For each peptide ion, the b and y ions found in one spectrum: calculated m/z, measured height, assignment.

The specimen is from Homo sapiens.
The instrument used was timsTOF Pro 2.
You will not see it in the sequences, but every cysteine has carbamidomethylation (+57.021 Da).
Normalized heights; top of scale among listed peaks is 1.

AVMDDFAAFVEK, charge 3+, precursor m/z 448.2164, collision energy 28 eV
[375.22, 0.54] "y3"
[522.29, 1.00] "y4"
[532.21, 0.38] "b5"
[593.33, 0.79] "y5"
[664.37, 0.59] "y6"
[679.28, 0.75] "b6"
[811.43, 0.74] "y7"
[1041.49, 0.59] "y9"

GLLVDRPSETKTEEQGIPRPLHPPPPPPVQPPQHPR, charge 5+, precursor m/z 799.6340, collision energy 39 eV
[366.20, 0.42] "y6^2+"
[409.23, 0.35] "y3"
[625.34, 0.35] "y11^2+"
[634.34, 0.60] "y5"
[649.36, 0.70] "b12^2+"
[654.39, 0.61] "b6"
[673.87, 0.76] "y12^2+"
[731.39, 1.00] "y6"
[770.92, 0.34] "y14^2+"
[778.40, 0.56] "b14^2+"
[859.45, 0.53] "y7"
[927.48, 0.36] "b17^2+"
[1055.57, 0.42] "y9"
[1068.57, 0.28] "b10"
[1152.63, 0.20] "y10"
[1196.66, 0.35] "b11"
[1227.66, 0.22] "b22^2+"
[1346.73, 0.28] "y12"

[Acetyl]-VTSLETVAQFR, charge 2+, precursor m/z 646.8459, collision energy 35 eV
[243.13, 0.12] "b2"
[330.17, 0.65] "b3"
[443.25, 0.10] "b4"
[572.29, 0.04] "b5"
[721.40, 0.22] "y6"
[850.44, 1.00] "y7"
[963.53, 0.29] "y8"
[1050.56, 0.06] "y9"
[1151.61, 0.06] "y10"

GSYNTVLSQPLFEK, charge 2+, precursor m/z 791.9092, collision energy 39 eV
[276.16, 0.89] "y2"
[423.22, 0.65] "y3"
[523.21, 0.76] "b5"
[536.31, 0.74] "y4"
[622.28, 0.69] "b6"
[633.36, 1.00] "y5"
[735.37, 0.23] "b7"
[761.42, 0.65] "y6"
[848.45, 0.63] "y7"
[961.54, 0.78] "y8"
[1060.60, 0.61] "y9"
[1161.65, 0.66] "y10"
[1275.69, 0.42] "y11"